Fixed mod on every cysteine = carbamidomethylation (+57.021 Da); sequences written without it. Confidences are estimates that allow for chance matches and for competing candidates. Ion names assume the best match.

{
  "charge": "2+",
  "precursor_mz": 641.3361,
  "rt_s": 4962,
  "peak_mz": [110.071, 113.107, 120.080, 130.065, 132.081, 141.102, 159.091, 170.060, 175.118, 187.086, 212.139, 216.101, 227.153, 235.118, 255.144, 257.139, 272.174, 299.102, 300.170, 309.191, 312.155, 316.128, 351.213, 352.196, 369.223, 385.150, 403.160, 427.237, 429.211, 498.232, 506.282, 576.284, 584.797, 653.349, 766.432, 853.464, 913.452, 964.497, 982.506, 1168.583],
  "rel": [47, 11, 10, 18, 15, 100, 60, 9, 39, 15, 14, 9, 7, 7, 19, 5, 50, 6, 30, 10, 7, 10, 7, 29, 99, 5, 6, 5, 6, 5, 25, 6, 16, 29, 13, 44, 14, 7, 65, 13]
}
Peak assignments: 175.12 y1 +R, 272.17 y2 +P, 369.22 y3 +P, 506.28 y4 +H, 653.35 y5 +F, 766.43 y6 +L, 853.46 y7 +S, 427.24 y7++, 982.51 y8 +E, 1168.58 y9 +W, 584.80 y9++, 300.17 b2 +IW, 429.21 b3 +E, 913.45 b7, 255.14 y2-NH3, 351.21 y3-H2O, 352.20 y3-NH3, 964.50 y8-H2O, 576.28 y9-NH3++, 498.23 b4-H2O, 235.12 internal HP, 316.13 internal WE, 385.15 internal WES-H2O, 403.16 internal WES, 110.07 imm. H, 120.08 imm. F, 159.09 imm. W
Rank 1: IWESLFHPPR
Certainty: 99%
Calculated mass: 1280.6666 Da | Matched intensity: 75% | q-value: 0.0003 | Measured neutral mass: 1280.658 Da | Residues the ladder does not order: none

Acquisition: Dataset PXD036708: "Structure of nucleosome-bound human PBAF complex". Material from Homo sapiens was analysed. Recorded for this sample: strain: Expi293F; material: purified recombinant PBAF complex bound to acetylated nucleosome; treatment: DSS cross-linking with ADP-BeF3. Proteolysis was carried out with trypsin. Recorded with HCD fragmentation (instrument: Q Exactive).